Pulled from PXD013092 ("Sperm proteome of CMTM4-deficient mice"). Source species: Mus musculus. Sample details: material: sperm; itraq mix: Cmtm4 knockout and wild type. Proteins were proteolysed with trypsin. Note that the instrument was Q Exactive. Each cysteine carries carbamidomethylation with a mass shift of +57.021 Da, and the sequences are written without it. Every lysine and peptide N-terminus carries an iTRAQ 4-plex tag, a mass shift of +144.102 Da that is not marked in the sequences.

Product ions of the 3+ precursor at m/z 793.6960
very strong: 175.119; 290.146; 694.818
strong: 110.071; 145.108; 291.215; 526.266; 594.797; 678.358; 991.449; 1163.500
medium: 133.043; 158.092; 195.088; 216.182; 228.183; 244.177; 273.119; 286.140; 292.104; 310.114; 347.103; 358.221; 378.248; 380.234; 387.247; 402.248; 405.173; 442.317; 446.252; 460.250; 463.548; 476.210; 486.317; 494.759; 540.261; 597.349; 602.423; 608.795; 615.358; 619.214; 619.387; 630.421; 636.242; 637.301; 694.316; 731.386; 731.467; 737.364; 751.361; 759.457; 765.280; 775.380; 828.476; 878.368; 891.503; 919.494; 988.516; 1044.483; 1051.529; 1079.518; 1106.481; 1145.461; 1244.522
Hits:
1) VNKECCHGDLLECADDR: secure, 99%
PTMs: only the fixed ones; Molecular formula: C89[13C]6H155N29[15N]2O34S3; Calculated mass: 2378.0657 Da; Mass error: +0.2 ppm; Intensity explained: 71%; Cleavages seen: 16 of 16; Precursor neutral mass: 2378.066 Da; Stretches of unproven order: none
Explained peaks: {"y2": 290.146, "y1": 175.119, "b9^2": 694.818, "immonium H": 110.071, "y8": 991.449, "tag ion": 145.108, "y10": 1163.500, "y6": 765.280, "y7": 878.368, "b4": 759.457, "y5": 636.242, "y2-17": 273.119, "b10^2": 751.361, "b5^2": 460.250, "b8^2": 637.301, "b6^2": 540.261, "b3": 630.421, "y1-17": 158.092, "y5-17^2": 310.114, "y9": 1106.481, "a6": 1051.529, "immonium C(cam)": 133.043, "int(HG)": 195.088, "b7^2": 608.795, "int(KE)": 402.248, "b4^2": 380.234, "a4": 731.467, "y4": 476.210, "a1": 216.182, "b5": 919.494, "int(CAD)": 347.103, "int(GDL)": 286.140, "int(NK)": 387.247, "b1": 244.177, "a3": 602.423, "b2": 358.221, "y3": 405.173, "b6": 1079.518, "y5-17": 619.214}